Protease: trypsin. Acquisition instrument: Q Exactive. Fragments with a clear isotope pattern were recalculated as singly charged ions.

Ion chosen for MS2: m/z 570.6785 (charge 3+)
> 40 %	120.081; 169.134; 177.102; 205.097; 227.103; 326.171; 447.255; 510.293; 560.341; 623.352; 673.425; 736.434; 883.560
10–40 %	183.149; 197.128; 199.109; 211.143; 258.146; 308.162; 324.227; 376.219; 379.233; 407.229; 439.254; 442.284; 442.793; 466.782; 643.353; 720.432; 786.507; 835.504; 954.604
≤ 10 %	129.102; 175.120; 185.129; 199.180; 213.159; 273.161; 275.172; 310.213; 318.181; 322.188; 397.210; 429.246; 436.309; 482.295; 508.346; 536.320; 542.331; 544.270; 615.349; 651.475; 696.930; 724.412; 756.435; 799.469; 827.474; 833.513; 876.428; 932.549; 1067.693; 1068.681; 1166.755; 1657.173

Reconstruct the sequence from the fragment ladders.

Precursor m/z 570.6785, charge 3+, neutral mass 1709.014 Da.

With water plus a proton (19.018) as the starting point, the y ladder from the C-terminus reads:
y2 275.172: +256.154 = a gap, perhaps K + Q
y3 376.219: +101.047 = T
y4 447.255: +71.036 = A
y5 560.341: +113.086 = L/I
y6 673.425: +113.084 = L/I
y7 786.507: +113.082 = L/I
y8 883.560: +97.053 = P
y9 954.604: +71.044 = A
y10 1067.693: +113.089 = L/I
y11 1166.755: +99.062 = V
From: last y ion; to: whole peptide (MH+); difference: 543.27 = residues left unassigned

b series, N-terminal residue first, counted from a proton (1.007):
b2 205.097: +204.090 = a gap, perhaps F + G
b3 318.181: +113.084 = L/I
b5 544.270: +226.089 = a gap, perhaps E + P
b6 643.353: +99.083 = V
b7 756.435: +113.082 = L/I
b8 827.474: +71.039 = A

These steps get as far as <gap 204.090>L<gap 226.089>VLAPLLLAT<gap 256.154>, leaving the gaps open. L is written for L/I.

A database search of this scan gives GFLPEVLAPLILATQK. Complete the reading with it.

GF accounts for the 204.090 gap (calc. 204.090).
PE accounts for the 226.089 gap (calc. 226.095).
QK accounts for the 256.154 gap (calc. 256.154).
The peptide's calculated mass is 1709.013 Da.

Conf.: confident
Fragment ions:
ion	m/z
y8	883.560
a2	177.102
int PE	227.103
int PEV	326.171
y5	560.341
b2	205.097
immonium F	120.081
y6	673.425
int PEVLA	510.293
y4	447.255
y3	376.219
int LP-CO	183.149
int LP	211.143
int LPEV	439.254
y9	954.604
y8++	442.284
y7	786.507
b6	643.353
int PEV-H2O	308.162
int PLI	324.227
int PE-CO	199.109
y2-NH3	258.146
y10	1067.693
y11	1166.755
a6	615.349
y13++	696.930
y4-H2O	429.246
b3	318.181
y1-H2O	129.102
int VL	213.159
int PLILA	508.346
y5-H2O	542.331
int LA	185.129
y2	275.172
b7	756.435
b5	544.270
b8	827.474
a8	799.469